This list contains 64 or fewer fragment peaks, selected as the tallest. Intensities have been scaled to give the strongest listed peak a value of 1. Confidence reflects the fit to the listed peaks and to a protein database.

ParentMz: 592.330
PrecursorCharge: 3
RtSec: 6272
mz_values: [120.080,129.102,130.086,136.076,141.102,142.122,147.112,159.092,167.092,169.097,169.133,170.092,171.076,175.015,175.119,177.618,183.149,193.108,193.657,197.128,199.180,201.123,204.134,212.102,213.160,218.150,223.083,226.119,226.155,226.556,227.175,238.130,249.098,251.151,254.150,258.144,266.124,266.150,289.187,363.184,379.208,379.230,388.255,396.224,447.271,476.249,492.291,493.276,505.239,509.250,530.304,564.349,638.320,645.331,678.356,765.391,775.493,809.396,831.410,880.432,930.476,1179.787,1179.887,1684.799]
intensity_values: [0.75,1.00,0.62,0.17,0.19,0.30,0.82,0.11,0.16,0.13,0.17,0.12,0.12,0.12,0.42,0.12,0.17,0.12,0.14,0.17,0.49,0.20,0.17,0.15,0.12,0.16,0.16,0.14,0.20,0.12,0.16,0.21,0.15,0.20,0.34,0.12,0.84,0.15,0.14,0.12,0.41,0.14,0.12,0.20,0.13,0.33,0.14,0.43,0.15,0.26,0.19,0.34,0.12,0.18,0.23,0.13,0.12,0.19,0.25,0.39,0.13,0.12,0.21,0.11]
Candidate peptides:
1) [Carbamidomethyl]-AHLLADMAHISGLVAAK [30%]
2) AH[Carbamidomethyl]LLADMAHISGLVAAK [10%]
Localization is not certain.
Fragment ions under the best match: 129.102: y1-H2O, 130.086: y1-NH3, 147.112: y1, 201.123: y2-NH3, 218.150: y2, 238.130: a2, 258.144: internal ISG, 266.124: b2, 289.187: y3, 379.208: b3, 388.255: y4, 492.291: b4, 509.250: b9++, 678.356: b6, 809.396: b7, 880.432: b8

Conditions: Source organism: Homo sapiens. The protease used was trypsin. Mass spectrometer: Q Exactive HF. Fragmentation method: HCD.